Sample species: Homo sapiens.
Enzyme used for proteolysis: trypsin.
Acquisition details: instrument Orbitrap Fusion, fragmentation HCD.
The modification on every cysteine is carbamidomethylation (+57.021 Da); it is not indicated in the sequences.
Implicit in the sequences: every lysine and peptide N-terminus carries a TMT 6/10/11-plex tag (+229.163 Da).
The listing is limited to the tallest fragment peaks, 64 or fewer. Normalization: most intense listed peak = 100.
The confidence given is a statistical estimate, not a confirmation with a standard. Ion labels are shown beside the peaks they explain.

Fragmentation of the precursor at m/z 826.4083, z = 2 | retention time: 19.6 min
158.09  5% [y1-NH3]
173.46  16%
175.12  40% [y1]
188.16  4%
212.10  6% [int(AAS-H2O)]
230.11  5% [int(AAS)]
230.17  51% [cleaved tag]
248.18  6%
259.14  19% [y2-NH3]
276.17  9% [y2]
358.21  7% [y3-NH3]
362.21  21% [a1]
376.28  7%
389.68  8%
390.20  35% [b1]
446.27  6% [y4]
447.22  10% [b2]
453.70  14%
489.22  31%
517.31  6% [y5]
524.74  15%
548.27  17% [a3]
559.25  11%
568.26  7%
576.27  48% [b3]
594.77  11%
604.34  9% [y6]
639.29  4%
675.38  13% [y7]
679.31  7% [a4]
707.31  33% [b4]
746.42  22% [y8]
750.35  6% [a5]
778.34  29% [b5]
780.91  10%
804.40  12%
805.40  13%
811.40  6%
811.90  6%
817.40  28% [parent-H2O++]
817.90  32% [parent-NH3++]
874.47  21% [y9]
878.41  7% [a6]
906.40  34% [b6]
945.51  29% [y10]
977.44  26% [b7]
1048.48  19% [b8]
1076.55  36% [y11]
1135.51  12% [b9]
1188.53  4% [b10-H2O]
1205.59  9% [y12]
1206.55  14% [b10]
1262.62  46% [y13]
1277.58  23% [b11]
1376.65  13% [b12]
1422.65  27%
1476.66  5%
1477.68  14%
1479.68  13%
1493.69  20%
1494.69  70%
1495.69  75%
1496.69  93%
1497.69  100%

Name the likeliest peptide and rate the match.
CGEMAQAASAAVTR
Confidence: 99%

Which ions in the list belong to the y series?
y1, y2, y4, y5, y6, y7, y8, y9, y10, y11, y12 and y13.

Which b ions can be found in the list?
b1, b2, b3, b4, b5, b6, b7, b8, b9, b10, b11 and b12.